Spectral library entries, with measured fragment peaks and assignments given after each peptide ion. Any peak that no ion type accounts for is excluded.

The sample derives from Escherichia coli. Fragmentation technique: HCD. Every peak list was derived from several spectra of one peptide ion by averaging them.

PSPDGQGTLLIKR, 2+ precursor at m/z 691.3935
157.0983;143 (a2)
175.1204;151 (y1)
185.0935;202 (b2)
213.0889;66 (int(PD))
303.2162;64 (y2)
416.3019;49 (y3)
493.3151;138 (y9++)
529.3864;46 (y4)
550.8296;49 (y10++)
590.3511;121 (y11-H2O++)
599.3552;1000 (y11++)
633.8651;35 (y12-H2O++)
642.4718;39 (y5)
642.8714;265 (y12++)
743.5189;39 (y6)
800.5404;198 (y7)
928.6025;40 (y8)
985.6182;187 (y9)
1100.6517;88 (y10)
1197.7039;185 (y11)
1284.7440;37 (y12)
How sure: confident, 99%

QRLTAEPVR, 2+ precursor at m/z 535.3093
84.0449;278 (immonium E-H2O)
86.0969;307 (immonium L/I)
101.0714;291 (a1)
112.0872;93 (immonium R-NH3)
158.0923;102 (y1-NH3)
175.1189;1000 (y1)
268.1397;97 (b2-NH3)
274.1864;180 (y2)
285.1666;83 (b2)
354.2147;100 (y3-NH3)
371.2402;443 (y3)
526.3012;183 (prec-H2O++)
526.8017;221 (prec-NH3++)
571.3216;57 (y5)
672.3729;102 (y6)
699.3760;334 (b6)
785.4489;140 (y7)
895.4982;88 (b8)
How sure: confident, 99%

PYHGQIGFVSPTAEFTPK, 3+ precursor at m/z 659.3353
136.0758;432 (immonium Y)
143.1179;132 (int(IG-CO))
147.1129;383 (y1)
157.0973;192 (int(SP-CO))
171.1128;269 (int(IG))
173.0920;128 (int(TA))
185.0921;137 (int(SP))
186.0876;103 (int(GQ))
187.1078;219 (int(VS))
226.1551;144 (y2-H2O)
233.1286;96 (a2)
244.1655;804 (y2)
323.1462;118 (int(HGQ))
345.2133;269 (y3)
398.1817;183 (b3)
399.1868;252 (int(PTAE))
436.7251;246 (y8-H2O++)
445.7346;338 (y8++)
455.2043;103 (b4)
474.2718;105 (y4-H2O)
492.2820;149 (y4)
583.2622;478 (b5)
621.3234;180 (y5)
668.3521;107 (a6)
692.3624;365 (y6)
696.3462;288 (b6)
725.3736;103 (a7)
736.3471;118 (b7-NH3)
753.3676;862 (b7)
775.3993;106 (y7-H2O)
793.4090;472 (y7)
872.4412;407 (a8)
890.4626;928 (y8)
900.4361;1000 (b8)
977.4940;602 (y9)
999.5027;286 (b9)
How sure: confident, 99%

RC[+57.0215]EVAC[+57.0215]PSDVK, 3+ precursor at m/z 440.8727
102.0554;106 (immonium E)
112.0873;21 (immonium R-NH3)
129.1024;318 (y1-H2O)
130.0864;111 (y1-NH3)
133.0432;1000 (immonium C(cam))
147.1129;264 (y1)
157.0971;23 (int(PS-CO))
185.0922;47 (int(PS))
204.0802;25 (int(AC[+57.0215]-CO))
223.5946;34 (b3++)
228.1712;32 (y2-H2O)
232.0755;30 (int(AC[+57.0215]))
246.1812;391 (y2)
273.1264;48 (b4++)
273.1522;71 (y5++)
282.1084;84 (int(PSD-H2O))
300.1190;429 (int(PSD))
308.6472;43 (b5++)
317.1386;120 (b2)
361.2083;64 (y3)
399.1872;177 (int(PSDV))
418.1867;83 (a3)
446.1817;549 (b3)
448.2401;114 (y4)
460.1493;72 (int(C[+57.0215]PSD))
517.2553;102 (a4)
527.2842;54 (y5-H2O)
545.2450;313 (b4)
545.2932;658 (y5)
588.2918;305 (a5)
616.2867;895 (b5)
688.2982;38 (y6-NH3)
705.3231;144 (y6)
How sure: confident, 99%

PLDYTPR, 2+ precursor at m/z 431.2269
70.0658;1000 (immonium P)
86.0969;202 (immonium L/I)
136.0757;17 (immonium Y)
158.0925;11 (y1-NH3)
175.1189;55 (y1)
183.1491;461 (a2)
211.1439;77 (b2)
255.1449;114 (y2-NH3)
272.1714;44 (y2)
326.1701;49 (b3)
356.1927;12 (y3-NH3)
373.2192;24 (y3)
518.2718;16 (y4-H2O)
536.2822;141 (y4)
651.3092;131 (y5)
764.3937;60 (y6)
How sure: confident, 99%